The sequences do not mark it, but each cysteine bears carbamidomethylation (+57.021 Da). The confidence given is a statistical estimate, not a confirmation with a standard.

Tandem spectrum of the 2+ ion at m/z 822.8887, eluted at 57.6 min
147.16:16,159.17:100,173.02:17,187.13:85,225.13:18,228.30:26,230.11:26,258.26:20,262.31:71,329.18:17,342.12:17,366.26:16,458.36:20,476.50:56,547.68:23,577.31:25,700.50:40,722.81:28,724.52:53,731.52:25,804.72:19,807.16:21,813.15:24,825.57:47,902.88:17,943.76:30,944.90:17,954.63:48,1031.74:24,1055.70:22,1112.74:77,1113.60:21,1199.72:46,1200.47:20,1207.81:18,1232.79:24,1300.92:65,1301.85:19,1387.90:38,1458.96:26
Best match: SVASTSGTETFSLDSR (prob. 0.99)
PTMs: none; Monoisotopic mass: 1643.7639 Da; Error: -0.6 ppm; Intensity explained: 60%; Source protein: Hexagonally packed intermediate-layer surface protein (hpi, P56867); Protein's organism: Deinococcus radiodurans; Precursor neutral mass: 1643.763 Da; Residues whose order the peaks leave open: S1-V2, S12-D14, S15-R16
Peak identities: 159.17 is a2, 187.13 is b2, 230.11 is a3, 258.26 is b3, 262.31 is y2, 577.31 is y5, 724.52 is y6, 825.57 is y7, 954.63 is y8, 1055.70 is y9, 1112.74 is y10, 1113.60 is y10+i, 1199.72 is y11, 1300.92 is y12, 1301.85 is y12+i, 1387.90 is y13, 1458.96 is y14

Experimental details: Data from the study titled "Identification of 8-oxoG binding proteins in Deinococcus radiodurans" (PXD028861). The specimen is from Deinococcus radiodurans R1 = ATCC 13939 = DSM 20539. Recorded for this sample: strain: R1 (ATCC 13939); material: whole-cell lysate; genotype: wild type; treatment: 8-oxoG-modified RNA bait; medium: TGY; time: harvested at OD600 0.8; extract: RNA affinity pull-down eluate. The protease here was trypsin. Peptide fragmentation: HCD. Expect fragment mass errors of up to 0.5 m/z.